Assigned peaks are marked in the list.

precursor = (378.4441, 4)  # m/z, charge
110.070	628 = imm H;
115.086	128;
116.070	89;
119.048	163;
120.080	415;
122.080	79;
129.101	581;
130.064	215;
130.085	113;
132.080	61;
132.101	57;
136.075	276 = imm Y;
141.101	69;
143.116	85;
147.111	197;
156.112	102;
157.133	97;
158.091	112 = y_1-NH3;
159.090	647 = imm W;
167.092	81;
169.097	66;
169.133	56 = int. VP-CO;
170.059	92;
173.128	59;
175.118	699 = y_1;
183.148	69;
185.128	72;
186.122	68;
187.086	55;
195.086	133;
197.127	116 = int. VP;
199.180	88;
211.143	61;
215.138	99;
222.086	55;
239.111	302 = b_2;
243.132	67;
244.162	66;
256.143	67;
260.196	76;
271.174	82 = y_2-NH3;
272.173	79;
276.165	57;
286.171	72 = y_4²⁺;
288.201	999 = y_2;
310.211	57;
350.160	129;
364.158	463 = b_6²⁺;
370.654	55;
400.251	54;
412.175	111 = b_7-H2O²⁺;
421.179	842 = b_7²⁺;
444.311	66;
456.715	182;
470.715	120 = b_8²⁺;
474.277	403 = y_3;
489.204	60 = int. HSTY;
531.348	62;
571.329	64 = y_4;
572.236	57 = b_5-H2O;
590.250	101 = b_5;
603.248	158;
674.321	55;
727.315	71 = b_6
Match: THSTYHNVPWLR 99%
Modifications: none | Mass error: -0.3 ppm | Intensity explained: 57% | Bond coverage: 8 of 11 | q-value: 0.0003 | Measured neutral mass: 1509.747 Da | Order taken from the database: T1-H2, S3-Y5

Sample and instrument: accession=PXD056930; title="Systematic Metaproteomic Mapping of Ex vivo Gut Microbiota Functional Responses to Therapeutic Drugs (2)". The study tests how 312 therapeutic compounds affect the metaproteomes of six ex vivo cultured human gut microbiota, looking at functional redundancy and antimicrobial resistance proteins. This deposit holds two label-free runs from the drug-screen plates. Recorded for this sample: organism: human gut metagenome; material: feces (ex vivo cultured gut microbiota). Enzyme: trypsin. Mass spectrometer: Orbitrap Exploris 480. Fragmentation method: HCD.